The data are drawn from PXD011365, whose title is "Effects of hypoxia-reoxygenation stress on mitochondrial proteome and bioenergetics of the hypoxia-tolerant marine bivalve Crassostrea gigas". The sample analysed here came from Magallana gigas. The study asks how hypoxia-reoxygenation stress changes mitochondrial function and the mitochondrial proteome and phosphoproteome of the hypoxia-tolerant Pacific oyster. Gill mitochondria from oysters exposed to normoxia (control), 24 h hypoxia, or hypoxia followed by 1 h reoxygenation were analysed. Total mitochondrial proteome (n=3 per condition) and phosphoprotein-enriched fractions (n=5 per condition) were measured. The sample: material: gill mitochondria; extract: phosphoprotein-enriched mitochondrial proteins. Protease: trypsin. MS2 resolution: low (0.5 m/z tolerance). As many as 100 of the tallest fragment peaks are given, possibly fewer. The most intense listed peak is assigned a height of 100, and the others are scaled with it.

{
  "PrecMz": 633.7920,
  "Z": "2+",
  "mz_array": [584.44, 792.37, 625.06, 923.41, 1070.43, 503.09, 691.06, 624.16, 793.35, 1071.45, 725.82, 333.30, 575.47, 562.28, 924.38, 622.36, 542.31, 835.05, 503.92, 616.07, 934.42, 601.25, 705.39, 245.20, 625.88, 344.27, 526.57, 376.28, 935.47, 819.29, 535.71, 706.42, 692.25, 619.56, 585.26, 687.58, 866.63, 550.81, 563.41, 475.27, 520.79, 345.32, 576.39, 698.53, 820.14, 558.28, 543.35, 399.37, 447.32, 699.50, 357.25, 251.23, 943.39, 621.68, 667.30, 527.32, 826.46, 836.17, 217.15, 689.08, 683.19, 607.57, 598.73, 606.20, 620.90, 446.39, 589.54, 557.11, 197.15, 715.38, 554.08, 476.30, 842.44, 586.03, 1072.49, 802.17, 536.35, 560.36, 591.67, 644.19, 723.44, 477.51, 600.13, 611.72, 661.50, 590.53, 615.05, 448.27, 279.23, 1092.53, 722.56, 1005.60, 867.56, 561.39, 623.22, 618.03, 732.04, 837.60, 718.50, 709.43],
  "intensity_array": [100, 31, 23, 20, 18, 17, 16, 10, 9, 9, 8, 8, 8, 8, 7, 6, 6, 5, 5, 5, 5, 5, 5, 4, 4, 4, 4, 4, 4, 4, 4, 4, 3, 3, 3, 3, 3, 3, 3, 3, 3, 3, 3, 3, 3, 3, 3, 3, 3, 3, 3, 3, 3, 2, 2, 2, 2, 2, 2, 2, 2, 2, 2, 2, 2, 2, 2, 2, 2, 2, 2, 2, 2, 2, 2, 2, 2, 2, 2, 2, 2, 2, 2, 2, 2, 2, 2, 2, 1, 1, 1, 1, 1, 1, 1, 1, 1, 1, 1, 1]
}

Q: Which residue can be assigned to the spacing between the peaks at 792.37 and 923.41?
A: Gap 131.04: methionine (M), residue mass 131.04.

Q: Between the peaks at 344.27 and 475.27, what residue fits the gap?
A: The separation is 131.00, consistent with methionine (M) at residue mass 131.04.

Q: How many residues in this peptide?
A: Number of residues: 11.

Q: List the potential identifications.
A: VPFMTENDSAR
Reliability: 99%

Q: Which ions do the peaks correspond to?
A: y(10)^2+ at 584.44, y(7) at 792.37, precursor-H2O^2+ at 625.06, y(8) at 923.41, y(9) at 1070.43, y(7) iso1 at 793.35, y(9) iso1 at 1071.45, y(3) at 333.30, y(5) at 562.28, y(8) iso1 at 924.38, b(8) at 934.42, b(6) at 705.39, b(3) at 344.27, b(8) iso1 at 935.47, y(9)^2+ at 535.71, y(5) iso1 at 563.41, b(4) at 475.27, b(5)-H2O at 558.28, a(4) at 447.32